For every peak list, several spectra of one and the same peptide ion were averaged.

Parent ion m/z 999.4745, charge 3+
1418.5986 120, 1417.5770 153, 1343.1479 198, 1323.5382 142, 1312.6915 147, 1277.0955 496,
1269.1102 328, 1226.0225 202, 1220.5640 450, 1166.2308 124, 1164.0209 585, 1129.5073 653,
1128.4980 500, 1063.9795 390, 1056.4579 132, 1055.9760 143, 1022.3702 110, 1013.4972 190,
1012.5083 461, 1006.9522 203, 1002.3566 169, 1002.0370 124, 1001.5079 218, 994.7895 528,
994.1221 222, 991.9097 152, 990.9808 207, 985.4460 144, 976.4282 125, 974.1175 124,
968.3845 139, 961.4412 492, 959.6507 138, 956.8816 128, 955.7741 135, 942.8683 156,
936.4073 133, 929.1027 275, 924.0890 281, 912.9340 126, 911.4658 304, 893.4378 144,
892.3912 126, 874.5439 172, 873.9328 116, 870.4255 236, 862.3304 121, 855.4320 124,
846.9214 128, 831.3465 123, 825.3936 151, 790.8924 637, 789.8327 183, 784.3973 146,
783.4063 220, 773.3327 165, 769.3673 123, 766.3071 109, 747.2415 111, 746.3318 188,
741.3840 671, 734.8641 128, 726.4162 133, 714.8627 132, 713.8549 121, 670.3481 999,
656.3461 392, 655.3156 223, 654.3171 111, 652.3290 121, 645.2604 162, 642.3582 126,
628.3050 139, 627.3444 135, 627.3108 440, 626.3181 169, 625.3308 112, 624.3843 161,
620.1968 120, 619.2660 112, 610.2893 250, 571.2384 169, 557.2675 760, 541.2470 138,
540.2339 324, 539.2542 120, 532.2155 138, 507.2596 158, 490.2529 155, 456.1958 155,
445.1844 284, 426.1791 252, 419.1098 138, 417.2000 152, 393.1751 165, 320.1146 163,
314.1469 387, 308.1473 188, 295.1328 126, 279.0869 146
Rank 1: NPTMILAENGMDQ[Deamidated]PGDVSITQGVHDTVR
Posterior probability: 80%
Alternative assignments: NPTMILAEN[Deamidated]GMDQPGDVSITQGVHDTVR (20%)
Peak annotations for the first candidate:
295.1328  b3-H2O
426.1791  b4-H2O
456.1958  int PGDVS
490.2529  y4
539.2542  b5-H2O
540.2339  b5-NH3
557.2675  b5
610.2893  y5-NH3
627.3108  y5
627.3444  int PTMILA
628.3050  y5 iso1
642.3582  a6
652.3290  b6-H2O
656.3461  y12^2
670.3481  b6
713.8549  y13^2
741.3840  b7
783.4063  y7
784.3973  y7 iso1
790.8924  y15^2
846.9214  y16-NH3^2
855.4320  y16^2
870.4255  b8
893.4378  y8-H2O
911.4658  y8
912.9340  y17^2
929.1027  y26^3
961.4412  y27^3
1006.9522  y19^2
1012.5083  y9
1013.4972  y9 iso1
1063.9795  y20^2
1128.4980  y21^2
1164.0209  y22^2
1220.5640  y23^2
1277.0955  y24^2

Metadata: The sample is from Zea mays. Ion dissociation was performed by CID.